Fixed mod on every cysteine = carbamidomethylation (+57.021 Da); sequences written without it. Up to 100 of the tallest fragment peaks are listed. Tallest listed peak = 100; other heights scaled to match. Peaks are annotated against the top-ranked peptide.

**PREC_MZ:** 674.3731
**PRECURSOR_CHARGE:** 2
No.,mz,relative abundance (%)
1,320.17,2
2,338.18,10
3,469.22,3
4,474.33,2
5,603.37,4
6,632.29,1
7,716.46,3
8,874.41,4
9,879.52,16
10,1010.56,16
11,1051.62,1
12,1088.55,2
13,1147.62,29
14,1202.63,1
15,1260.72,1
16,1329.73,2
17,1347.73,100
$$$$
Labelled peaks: 320.17 is b3-H2O, 338.18 is b3, 469.22 is b4, 474.33 is y3, 603.37 is y4, 632.29 is b5, 716.46 is y5, 874.41 is b7, 879.52 is y6, 1010.56 is y7, 1088.55 is b8, 1147.62 is y8, 1260.72 is y9, 1347.73 is parent
Peptide matches: {"SLHMYLEK(hib)LK": "90%"}
Precursor error: +3.6 ppm
Explained intensity: 98%
Cleavages seen: 8 of 9
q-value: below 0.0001
From protein: Enoyl-CoA delta isomerase 1, mitochondrial (Eci1, P42125)
Species: Mus musculus
Precursor neutral mass: 1346.732 Da

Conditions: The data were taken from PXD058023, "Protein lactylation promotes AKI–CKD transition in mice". The sample originates from Mus musculus. Proteins were digested with trypsin. What were the spectra measured on? timsTOF Pro. Note that fragments of known charge are reported as if singly charged.